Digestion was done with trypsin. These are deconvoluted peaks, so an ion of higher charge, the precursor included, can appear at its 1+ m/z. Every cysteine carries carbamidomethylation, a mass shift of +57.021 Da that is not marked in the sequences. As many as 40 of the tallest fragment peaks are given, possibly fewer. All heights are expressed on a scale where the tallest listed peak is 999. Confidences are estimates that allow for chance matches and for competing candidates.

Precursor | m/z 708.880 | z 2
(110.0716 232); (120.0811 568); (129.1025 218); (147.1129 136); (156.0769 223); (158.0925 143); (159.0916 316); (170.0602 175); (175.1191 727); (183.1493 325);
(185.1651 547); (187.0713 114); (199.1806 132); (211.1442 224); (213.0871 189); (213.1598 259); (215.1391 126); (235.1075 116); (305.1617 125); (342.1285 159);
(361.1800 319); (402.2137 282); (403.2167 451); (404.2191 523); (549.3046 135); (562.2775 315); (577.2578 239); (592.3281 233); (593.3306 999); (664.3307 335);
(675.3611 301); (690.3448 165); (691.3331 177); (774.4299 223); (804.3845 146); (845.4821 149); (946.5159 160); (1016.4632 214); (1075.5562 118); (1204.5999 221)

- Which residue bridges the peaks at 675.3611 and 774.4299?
  Taking the difference yields 99.0688, in agreement with valine (V), residue mass 99.0684.

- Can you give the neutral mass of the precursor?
  From (m/z − 1.00728) × 2 we get 1415.745 Da.

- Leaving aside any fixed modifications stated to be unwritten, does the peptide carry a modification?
  No, none to report.

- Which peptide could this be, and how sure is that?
  VIEETAVLGCLGR [secure]

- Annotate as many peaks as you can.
  175.1191 = y1, 562.2775 = y5, 675.3611 = y6, 774.4299 = y7, 946.5159 = y9, 1075.5562 = y10, 1204.5999 = y11, 213.1598 = b2, 158.0925 = y1-17, 185.1651 = a2

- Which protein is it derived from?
  Probable enoyl-CoA hydratase (LOC118277211, A0A9R0ERQ9, Spodoptera frugiperda), residues 170 to 182; it is shared, with other genes numbering 1.

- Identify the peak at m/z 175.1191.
  For m/z 175.1191, the assignment is y1: the last residue (R), charge 1+.

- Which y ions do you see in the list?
  y1, y5, y6, y7, y9, y10 and y11.

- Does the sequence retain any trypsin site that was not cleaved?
  None present.